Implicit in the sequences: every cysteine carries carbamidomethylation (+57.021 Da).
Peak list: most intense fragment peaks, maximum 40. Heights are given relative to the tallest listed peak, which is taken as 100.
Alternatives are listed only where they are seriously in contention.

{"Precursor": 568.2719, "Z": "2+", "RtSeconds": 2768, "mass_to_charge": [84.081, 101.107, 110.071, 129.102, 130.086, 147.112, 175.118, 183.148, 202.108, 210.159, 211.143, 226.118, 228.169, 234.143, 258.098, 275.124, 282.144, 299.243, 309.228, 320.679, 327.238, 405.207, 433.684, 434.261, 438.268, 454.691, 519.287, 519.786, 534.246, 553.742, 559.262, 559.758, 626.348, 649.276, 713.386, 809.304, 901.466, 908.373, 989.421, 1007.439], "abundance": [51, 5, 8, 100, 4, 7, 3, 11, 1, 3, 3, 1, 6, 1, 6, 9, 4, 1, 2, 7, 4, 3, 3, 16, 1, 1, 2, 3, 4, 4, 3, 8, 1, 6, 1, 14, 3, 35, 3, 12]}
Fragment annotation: y1-H2O = 129.102 | immonium K-NH3 = 84.081 | y8 = 908.373 | y7 = 809.304 | y9 = 1007.439 | precursor-NH3++ = 559.758 | y1 = 147.112 | y6 = 649.276 | b2 = 228.169 | a1 = 101.107 | y5 = 534.246 | y1-NH3 = 130.086 | b3 = 327.238 | b2-H2O = 210.159 | y4 = 405.207 | b9 = 989.421 | precursor-H2O++ = 559.262 | b2-NH3 = 211.143 | b3-H2O = 309.228 | y2 = 234.143 | a3 = 299.243 | y8++ = 454.691
Proposed sequence: KVVCDENGSK
Assignment confidence: confident, 99%
PTMs: only the fixed ones; Theoretical neutral mass: 1134.5339 Da; Mass error: -4.1 ppm; Intensity explained: 77%; Order not shown by the fragments: N7-G8

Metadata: organism=Homo sapiens. The sample: material: glioblastoma cell line cells. The experiment used HCD for fragmentation.